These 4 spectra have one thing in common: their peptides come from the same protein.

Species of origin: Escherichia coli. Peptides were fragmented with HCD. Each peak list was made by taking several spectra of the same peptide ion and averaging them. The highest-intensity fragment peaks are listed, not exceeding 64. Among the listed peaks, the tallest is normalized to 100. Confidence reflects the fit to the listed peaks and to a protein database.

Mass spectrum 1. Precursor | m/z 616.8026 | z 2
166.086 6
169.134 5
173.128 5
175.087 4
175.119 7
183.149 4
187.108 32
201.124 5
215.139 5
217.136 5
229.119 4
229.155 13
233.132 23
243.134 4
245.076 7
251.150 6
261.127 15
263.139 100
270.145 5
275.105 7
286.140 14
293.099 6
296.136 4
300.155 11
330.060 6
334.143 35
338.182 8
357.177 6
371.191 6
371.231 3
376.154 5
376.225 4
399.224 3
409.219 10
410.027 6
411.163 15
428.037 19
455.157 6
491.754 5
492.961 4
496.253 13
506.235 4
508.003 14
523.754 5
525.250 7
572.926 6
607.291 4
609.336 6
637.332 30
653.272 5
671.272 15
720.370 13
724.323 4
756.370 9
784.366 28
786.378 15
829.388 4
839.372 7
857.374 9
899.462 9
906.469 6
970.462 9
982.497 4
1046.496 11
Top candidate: SVM(ox)IDASHLPF - 0.99
Interpreted peaks: y1 (166.086) | b2 (187.108) | y2 (263.139) | b3-64 (270.145) | int. ASH (296.136) | int. IDA (300.155) | b3 (334.143) | int. SHL (338.182) | int. M(ox)ID (376.154) | y3 (376.225) | int. ASHL (409.219) | int. DASH (411.163) | y9-64^2 (491.754) | y9^2 (523.754) | y7 (786.378) | a8 (829.388) | b8-18 (839.372) | b8 (857.374) | y8 (899.462) | b9-64 (906.469) | b9 (970.462) | y9-64 (982.497) | y9 (1046.496)

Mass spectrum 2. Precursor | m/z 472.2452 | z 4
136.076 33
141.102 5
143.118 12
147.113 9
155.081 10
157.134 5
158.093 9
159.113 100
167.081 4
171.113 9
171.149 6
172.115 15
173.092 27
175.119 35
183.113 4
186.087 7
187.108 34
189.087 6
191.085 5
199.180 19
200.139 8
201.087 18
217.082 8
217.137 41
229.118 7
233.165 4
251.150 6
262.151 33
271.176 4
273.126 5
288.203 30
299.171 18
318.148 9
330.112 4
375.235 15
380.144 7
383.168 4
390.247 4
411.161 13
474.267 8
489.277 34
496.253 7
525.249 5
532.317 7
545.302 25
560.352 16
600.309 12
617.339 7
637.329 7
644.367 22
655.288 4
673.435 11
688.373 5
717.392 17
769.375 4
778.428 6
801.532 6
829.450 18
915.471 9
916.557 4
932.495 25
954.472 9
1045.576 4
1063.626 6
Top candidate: SVMIDASHLPFAQNISR - 0.99
Interpreted peaks: y1-17 (158.093) | a2 (159.113) | y1 (175.119) | b2 (187.108) | y2 (262.151) | b3 (318.148) | y3 (375.235) | int. DASH (411.161) | y4 (489.277) | y16^3 (600.309) | y5 (617.339) | y6 (688.373) | y8-17 (915.471) | y8 (932.495) | b9 (954.472) | y9 (1045.576)

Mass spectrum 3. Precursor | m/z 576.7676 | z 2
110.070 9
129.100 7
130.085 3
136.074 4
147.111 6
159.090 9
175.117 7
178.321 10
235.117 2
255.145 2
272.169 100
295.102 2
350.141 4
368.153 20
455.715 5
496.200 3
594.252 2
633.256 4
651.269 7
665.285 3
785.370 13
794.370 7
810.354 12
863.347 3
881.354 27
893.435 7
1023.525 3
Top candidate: TEHPEATDPR - 0.99
Interpreted peaks: H immonium (110.070) | y1 (175.117) | int. HP (235.117) | y2-17 (255.145) | y2 (272.169) | b3-18 (350.141) | b3 (368.153) | b6 (665.285) | y7 (785.370) | b8-18 (863.347) | b8 (881.354)

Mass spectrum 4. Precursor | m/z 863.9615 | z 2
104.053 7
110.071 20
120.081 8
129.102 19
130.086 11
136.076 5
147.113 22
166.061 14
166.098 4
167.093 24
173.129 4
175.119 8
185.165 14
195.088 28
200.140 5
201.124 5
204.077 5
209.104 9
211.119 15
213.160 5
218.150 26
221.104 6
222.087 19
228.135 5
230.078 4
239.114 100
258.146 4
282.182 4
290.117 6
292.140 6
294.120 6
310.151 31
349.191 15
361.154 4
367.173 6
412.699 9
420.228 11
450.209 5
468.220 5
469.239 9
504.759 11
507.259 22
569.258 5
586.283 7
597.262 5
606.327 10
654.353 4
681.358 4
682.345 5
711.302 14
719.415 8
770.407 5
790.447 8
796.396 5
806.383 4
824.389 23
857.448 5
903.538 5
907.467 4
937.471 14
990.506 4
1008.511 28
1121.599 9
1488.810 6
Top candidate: THAGTENLLALVSAMAK - 0.99
Interpreted peaks: M immonium (104.053) | H immonium (110.071) | y1-18 (129.102) | y1-17 (130.086) | y1 (147.113) | int. LV-28 (185.165) | y2-18 (200.140) | y2-17 (201.124) | int. HA (209.104) | a2 (211.119) | int. LV (213.160) | y2 (218.150) | b2-18 (221.104) | int. NL (228.135) | b2 (239.114) | int. VSA (258.146) | int. SAM (290.117) | b3-18 (292.140) | b3 (310.151) | y3 (349.191) | int. SAMA (361.154) | b4 (367.173) | b8^2 (412.699) | y4 (420.228) | b5-18 (450.209) | b5 (468.220) | b9^2 (469.239) | b10^2 (504.759) | y5 (507.259) | b6 (597.262) | y6 (606.327) | b13^2 (654.353) | b14-17^2 (681.358) | b7 (711.302) | y7 (719.415) | y8 (790.447) | a8 (796.396) | b8-18 (806.383) | b8 (824.389) | y9 (903.538) | b9 (937.471) | b10-18 (990.506) | b10 (1008.511) | b11 (1121.599) | y15 (1488.810)

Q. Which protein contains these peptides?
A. D-tagatose-1,6-bisphosphate aldolase subunit GatY (gatY, P0C8J6).

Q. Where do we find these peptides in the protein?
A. THAGTENLLALVSAMAK (55-71), SVMIDASHLPF (100-110), SVMIDASHLPFAQNISR (100-116), TEHPEATDPR (248-257).

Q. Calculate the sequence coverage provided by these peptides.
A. Of 284 residues, they cover 44 (15%).